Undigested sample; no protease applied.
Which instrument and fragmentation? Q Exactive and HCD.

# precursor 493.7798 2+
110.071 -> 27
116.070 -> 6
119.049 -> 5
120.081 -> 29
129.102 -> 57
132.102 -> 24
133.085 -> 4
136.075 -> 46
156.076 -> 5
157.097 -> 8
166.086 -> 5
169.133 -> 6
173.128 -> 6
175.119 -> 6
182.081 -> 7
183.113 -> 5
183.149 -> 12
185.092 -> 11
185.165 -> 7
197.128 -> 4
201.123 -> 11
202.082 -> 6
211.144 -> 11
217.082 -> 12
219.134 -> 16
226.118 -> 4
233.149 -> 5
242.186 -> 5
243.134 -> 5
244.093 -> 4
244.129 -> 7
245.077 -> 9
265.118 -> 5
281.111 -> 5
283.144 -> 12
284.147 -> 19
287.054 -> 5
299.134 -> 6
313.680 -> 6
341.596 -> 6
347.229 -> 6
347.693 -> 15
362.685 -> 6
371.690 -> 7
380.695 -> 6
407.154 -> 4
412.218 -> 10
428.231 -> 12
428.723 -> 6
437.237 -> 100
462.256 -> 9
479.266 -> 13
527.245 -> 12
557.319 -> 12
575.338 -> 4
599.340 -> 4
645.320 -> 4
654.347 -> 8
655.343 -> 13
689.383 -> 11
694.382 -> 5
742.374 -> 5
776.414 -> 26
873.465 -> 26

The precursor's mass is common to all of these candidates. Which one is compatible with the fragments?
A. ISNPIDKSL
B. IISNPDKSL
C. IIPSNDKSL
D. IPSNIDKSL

D. Counting the matched b and y ions gives 10 for A, 8 for B, 8 for C and 12 for D.

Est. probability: 99%
Identified fragments:
| m/z | ion |
|---|---|
| 132.102 | y1 |
| 183.149 | a2 |
| 201.123 | y2-H2O |
| 211.144 | b2 |
| 219.134 | y2 |
| 299.134 | int. PSN |
| 347.229 | y3 |
| 412.218 | b4 |
| 428.231 | b8 2+ |
| 428.723 | y8-NH3 2+ |
| 437.237 | y8 2+ |
| 462.256 | y4 |
| 527.245 | int. PSNID |
| 575.338 | y5 |
| 655.343 | int. PSNIDK |
| 689.383 | y6 |
| 776.414 | y7 |
| 873.465 | y8 |